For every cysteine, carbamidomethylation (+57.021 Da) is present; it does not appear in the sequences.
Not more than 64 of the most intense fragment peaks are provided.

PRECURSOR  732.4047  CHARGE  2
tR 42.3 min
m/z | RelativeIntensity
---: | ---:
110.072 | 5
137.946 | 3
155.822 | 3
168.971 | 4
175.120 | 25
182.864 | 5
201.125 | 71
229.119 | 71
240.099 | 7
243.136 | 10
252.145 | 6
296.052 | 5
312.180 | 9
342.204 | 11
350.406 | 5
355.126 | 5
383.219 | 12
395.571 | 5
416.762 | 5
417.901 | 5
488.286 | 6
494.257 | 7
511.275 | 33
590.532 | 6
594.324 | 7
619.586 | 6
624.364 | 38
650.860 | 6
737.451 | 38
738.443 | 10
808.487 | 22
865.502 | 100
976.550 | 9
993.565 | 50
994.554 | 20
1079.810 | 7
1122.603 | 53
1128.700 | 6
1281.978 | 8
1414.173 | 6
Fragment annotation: imm. H = 110.072 | y1 = 175.120 | a2 = 201.125 | b2 = 229.119 | internal IE = 243.136 | y2 = 312.180 | b3 = 342.204 | y3 = 383.219 | y4-NH3 = 494.257 | y4 = 511.275 | y5 = 624.364 | y6 = 737.451 | y7 = 808.487 | y8 = 865.502 | y9-NH3 = 976.550 | y9 = 993.565 | y10 = 1122.603
Hits:
1) DLIEQGALLQAHR (prob. 0.99)
Modifications: none
Mass error: +3.8 ppm
Bond coverage: 11 of 12
Protein: Exocyst complex component 3 (EXOC3, O60645)
Observed mass: 1462.795 Da

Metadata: Source organism: Homo sapiens. Method used for fragmentation: HCD.